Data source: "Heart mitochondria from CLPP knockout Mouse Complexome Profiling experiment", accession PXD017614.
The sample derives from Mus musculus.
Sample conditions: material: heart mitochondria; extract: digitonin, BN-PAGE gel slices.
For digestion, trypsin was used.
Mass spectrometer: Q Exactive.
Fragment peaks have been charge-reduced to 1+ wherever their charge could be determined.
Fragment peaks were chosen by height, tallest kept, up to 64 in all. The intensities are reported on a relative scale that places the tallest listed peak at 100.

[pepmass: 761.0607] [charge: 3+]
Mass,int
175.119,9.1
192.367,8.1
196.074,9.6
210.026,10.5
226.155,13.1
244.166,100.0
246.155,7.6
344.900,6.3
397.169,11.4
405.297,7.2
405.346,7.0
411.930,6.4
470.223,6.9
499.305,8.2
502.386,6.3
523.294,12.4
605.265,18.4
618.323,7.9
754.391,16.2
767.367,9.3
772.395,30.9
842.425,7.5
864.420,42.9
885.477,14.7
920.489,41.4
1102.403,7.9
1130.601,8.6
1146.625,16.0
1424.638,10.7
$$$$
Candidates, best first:
  RQTLDASLTSTPPAEKPEDPK | probable
Modified residues: none | Molecular formula: C97H161N27O36 | Calculated mass: 2280.1598 Da | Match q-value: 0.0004 | Source protein: Mitochondrial potassium channel ATP-binding subunit (Abcb8, Q9CXJ4) | Protein positions: 691-711 | Observed mass: 2280.160 Da
Fragment matches:
  244.166 y2
  772.395 b7
  754.391 b7-H2O
  885.477 b8
  226.155 y2-H2O
  842.425 y7
  470.223 y4-H2O